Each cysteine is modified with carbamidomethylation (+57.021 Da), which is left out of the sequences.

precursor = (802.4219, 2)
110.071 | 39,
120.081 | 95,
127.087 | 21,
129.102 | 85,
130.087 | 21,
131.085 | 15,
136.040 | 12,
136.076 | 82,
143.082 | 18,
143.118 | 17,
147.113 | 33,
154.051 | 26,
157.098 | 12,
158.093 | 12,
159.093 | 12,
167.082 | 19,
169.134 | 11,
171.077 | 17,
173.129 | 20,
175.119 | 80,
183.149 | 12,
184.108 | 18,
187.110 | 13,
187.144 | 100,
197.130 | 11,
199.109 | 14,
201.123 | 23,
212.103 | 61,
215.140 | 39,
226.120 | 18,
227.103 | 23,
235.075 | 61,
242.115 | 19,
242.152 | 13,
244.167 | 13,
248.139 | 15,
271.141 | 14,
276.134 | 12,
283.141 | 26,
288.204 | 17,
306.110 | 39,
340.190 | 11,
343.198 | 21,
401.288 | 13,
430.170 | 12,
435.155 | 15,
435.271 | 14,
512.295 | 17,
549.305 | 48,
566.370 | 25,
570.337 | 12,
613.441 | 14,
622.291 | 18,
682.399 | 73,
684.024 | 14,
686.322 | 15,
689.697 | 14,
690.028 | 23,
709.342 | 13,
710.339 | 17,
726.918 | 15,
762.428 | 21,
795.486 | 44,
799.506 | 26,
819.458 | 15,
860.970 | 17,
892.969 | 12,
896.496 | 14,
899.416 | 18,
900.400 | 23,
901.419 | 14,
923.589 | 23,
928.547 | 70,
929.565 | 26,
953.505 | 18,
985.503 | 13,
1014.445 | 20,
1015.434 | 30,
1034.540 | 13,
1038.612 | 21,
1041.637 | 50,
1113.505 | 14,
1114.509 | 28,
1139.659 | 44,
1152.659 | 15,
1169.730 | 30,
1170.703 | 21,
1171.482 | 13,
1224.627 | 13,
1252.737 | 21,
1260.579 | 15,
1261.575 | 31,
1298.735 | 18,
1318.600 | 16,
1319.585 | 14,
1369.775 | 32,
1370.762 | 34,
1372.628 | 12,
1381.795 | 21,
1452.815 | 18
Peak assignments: 175.119 -> y1; 928.547 -> y8; 235.075 -> b2; 1041.637 -> y9; 306.110 -> b3; 1369.775 -> y12; 799.506 -> y7; 242.115 -> b3-CH4SO; 1452.815 -> y13-CH4SO; 1298.735 -> y11; 171.077 -> b2-CH4SO; 288.204 -> y2; 435.155 -> b4; 1152.659 -> y10-NH3; 613.441 -> y5; 401.288 -> y3; 158.093 -> y1-NH3
Best hit: SM[Oxidation]AEQIEADVILLR
Confidence in the match: 0.99
Modified residues: oxidation on M2 | Elemental formula: C68H118N18O24S | Error: +0.3 ppm | Explained intensity: 21% | Cleavages seen: 10 of 13 | Source protein: GTP-binding protein 1 (GTPBP1, O00178) | Residues the ladder does not order: S1-M2, A8-D9, V10-I11

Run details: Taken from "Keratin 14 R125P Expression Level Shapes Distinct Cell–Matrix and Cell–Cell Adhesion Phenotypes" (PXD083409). Source species: Homo sapiens. Peptides were produced with trypsin as the protease. The instrument was Q Exactive HF.